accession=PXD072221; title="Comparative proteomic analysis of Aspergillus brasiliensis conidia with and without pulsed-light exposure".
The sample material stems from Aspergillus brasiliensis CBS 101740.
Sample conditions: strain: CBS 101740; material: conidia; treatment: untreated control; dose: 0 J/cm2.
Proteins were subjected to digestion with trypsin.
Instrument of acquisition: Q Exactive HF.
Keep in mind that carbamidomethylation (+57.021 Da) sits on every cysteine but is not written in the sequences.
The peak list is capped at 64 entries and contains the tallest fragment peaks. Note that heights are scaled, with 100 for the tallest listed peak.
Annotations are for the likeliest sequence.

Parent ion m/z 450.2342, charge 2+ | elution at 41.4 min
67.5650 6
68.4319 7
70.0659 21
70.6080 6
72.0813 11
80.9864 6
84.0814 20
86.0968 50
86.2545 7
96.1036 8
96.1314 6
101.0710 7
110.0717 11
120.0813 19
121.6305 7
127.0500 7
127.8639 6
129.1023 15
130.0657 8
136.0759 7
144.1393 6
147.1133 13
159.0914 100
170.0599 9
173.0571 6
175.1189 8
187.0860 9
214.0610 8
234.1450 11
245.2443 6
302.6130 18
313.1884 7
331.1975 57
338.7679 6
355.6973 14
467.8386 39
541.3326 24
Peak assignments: y1 147.1133, y2 234.1450, y3 331.1975, y5 541.3326, b2 173.0571, y1-H2O 129.1023, y3-H2O 313.1884, y6-NH3^2 355.6973, immonium P 70.0659, immonium K-NH3 84.0814, immonium L/I 86.0968, immonium W 159.0914
Best candidate: GDWPLPSK (confidence 99%)
Calculated monoisotopic mass: 898.4549 Da
Precursor mass error: -1.1 ppm
Share of listed intensity explained: 59%
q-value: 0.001
From protein: alcohol dehydrogenase (ASPBRDRAFT_58052, A0A1L9UAX2)
Residues: 53-60
Stretches of unproven order: G1-D2, P4-L5